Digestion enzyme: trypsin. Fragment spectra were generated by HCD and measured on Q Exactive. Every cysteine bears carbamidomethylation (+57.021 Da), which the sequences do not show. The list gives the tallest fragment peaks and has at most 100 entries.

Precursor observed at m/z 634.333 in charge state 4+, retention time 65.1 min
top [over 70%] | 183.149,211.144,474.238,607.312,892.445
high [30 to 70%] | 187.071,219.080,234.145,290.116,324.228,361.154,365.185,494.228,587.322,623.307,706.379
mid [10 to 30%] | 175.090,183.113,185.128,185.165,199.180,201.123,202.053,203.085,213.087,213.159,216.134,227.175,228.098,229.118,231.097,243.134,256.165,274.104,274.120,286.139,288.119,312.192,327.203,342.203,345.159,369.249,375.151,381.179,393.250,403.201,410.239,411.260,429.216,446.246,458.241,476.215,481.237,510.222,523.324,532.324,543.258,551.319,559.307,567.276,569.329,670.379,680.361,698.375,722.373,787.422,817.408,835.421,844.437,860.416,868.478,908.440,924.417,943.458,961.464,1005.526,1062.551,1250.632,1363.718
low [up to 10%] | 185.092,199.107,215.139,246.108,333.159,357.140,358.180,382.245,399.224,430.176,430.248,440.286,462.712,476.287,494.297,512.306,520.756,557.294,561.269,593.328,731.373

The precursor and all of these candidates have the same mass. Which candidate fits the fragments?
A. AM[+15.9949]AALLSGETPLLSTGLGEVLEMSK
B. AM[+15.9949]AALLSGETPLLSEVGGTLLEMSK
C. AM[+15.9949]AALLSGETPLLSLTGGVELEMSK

Selected: A, AM[+15.9949]AALLSGETPLLSTGLGEVLEMSK.

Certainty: 99%
Assigned peaks:
234.145 → y2
365.185 → y3
494.228 → y4
607.312 → y5
706.379 → y6
835.421 → y7
892.445 → y8
1005.526 → y9
1062.551 → y10
1250.632 → y12
1363.718 → y13
787.422 → y15(2+)
219.080 → b2
290.116 → b3
361.154 → b4
474.238 → b5
587.322 → b6
731.373 → b8
860.416 → b9
961.464 → b10
216.134 → y2-18
476.215 → y4-18
817.408 → y7-18
410.239 → b5-64
523.324 → b6-64
943.458 → b10-18
333.159 → a4
446.246 → a5
183.113 → internal LS-18
183.149 → internal PL-28
185.128 → internal AL
185.165 → internal VL-28
187.071 → internal GE
199.107 → internal TP
199.180 → internal LL-28
201.123 → internal LS
211.144 → internal PL
213.087 → internal ET-18
213.159 → internal VL
215.139 → internal LE-28
227.175 → internal LL
228.098 → internal STG-18
229.118 → internal EV
231.097 → internal ET
243.134 → internal LE
246.108 → internal STG
256.165 → internal AAL
274.104 → internal SGE
286.139 → internal GEV
288.119 → internal GET
312.192 → internal TPL
324.228 → internal PLL
342.203 → internal EVL
369.249 → internal AALL
375.151 → internal SGET
399.224 → internal LGEV
403.201 → internal M[+15.9949]AAL
411.260 → internal PLLS
512.306 → internal PLLST
569.329 → internal PLLSTG